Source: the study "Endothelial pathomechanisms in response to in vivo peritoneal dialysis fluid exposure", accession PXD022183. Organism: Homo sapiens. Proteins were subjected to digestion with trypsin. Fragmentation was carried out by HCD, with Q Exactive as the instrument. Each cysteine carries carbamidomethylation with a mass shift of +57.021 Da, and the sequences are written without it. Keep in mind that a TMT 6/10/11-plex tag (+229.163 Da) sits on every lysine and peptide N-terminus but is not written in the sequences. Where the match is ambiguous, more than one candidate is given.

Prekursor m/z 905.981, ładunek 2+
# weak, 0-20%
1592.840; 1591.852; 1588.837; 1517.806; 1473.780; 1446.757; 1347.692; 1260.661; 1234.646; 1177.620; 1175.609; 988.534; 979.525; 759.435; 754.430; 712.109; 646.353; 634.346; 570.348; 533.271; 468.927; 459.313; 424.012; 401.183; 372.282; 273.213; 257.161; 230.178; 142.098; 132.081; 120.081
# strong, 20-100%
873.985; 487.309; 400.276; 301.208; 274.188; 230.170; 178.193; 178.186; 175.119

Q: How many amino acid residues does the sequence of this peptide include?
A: Residue count: 15.

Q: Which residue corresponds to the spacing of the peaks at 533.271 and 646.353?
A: A gap of 113.082 fits leucine or isoleucine (L/I), residue mass 113.084.

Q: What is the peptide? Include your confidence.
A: AVSM(+15.99)PSFSILGSDVR
P(correct): 99%
Close rivals: none

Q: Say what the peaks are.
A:
- 175.119: y1
- 274.188: y2
- 533.271: y5
- 646.353: y6
- 759.435: y7
- 1177.620: y11
- 301.208: b1
- 400.276: b2
- 487.309: b3
- 634.346: b4
- 257.161: y2-NH3
- 1260.661: y12-CH4SO
- 1347.692: y13-CH4SO
- 1446.757: y14-CH4SO
- 570.348: b4-CH4SO
- 754.430: b6-CH4SO
- 988.534: b8-CH4SO
- 1473.780: b13-CH4SO
- 273.213: a1
- 372.282: a2
- 459.313: a3
- 873.985: prec-CH4SO++
- 120.081: imm F
- 230.170: whole tag